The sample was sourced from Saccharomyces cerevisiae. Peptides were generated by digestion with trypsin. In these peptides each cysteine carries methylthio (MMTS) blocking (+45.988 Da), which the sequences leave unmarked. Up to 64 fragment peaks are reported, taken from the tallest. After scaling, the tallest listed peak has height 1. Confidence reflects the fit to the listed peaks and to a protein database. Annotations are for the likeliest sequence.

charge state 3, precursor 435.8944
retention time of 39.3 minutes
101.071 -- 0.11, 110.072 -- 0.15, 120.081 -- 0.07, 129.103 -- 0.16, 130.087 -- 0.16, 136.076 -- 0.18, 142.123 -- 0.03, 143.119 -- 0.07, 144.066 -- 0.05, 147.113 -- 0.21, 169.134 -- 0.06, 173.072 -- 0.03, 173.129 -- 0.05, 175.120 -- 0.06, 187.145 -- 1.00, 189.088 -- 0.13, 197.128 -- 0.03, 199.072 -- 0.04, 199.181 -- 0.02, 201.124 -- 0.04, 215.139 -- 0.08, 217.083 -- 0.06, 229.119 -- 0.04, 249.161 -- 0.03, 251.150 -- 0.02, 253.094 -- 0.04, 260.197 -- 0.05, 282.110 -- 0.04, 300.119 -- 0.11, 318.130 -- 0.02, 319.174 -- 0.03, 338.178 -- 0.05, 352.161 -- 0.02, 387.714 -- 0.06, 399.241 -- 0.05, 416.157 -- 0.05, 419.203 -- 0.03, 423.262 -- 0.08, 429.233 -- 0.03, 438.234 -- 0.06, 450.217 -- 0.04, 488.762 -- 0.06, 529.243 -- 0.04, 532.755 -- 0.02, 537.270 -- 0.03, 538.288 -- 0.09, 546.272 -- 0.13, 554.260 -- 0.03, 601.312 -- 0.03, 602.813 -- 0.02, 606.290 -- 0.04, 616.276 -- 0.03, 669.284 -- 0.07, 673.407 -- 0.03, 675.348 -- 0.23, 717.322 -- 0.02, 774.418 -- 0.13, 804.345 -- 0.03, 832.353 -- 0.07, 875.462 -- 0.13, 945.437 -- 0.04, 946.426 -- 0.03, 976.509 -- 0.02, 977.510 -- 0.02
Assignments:
110.07  imm. H
129.10  y1-H2O
130.09  y1-NH3
136.08  imm. Y
147.11  y1
173.13  internal TV-CO
187.15  a2
189.09  internal DT-CO
197.13  b2-H2O
199.07  internal DT-H2O
201.12  internal TV
215.14  b2
217.08  internal DT
229.12  internal LD
253.09  internal HD
260.20  y2
300.12  internal DTT-H2O
318.13  internal DTT
338.18  y5++
352.16  internal VHD
387.71  y6++
416.16  internal HDY
423.26  y3
429.23  y7-H2O++
438.23  y7++
488.76  y8++
529.24  internal HDYL
537.27  y9-H2O++
538.29  y4
546.27  y9++
602.81  y10++
675.35  y5
774.42  y6
875.46  y7
976.51  y8
977.51  y8 isotope
Leading candidate: TLDTTVHDYLK
Probability correct: 99%
Competing matches: nothing close
Modifications: none
Calculated monoisotopic mass: 1304.6612 Da
Precursor error: +0.1 ppm
Cleavages seen: 10 of 10
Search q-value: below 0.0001
Stretches of unproven order: none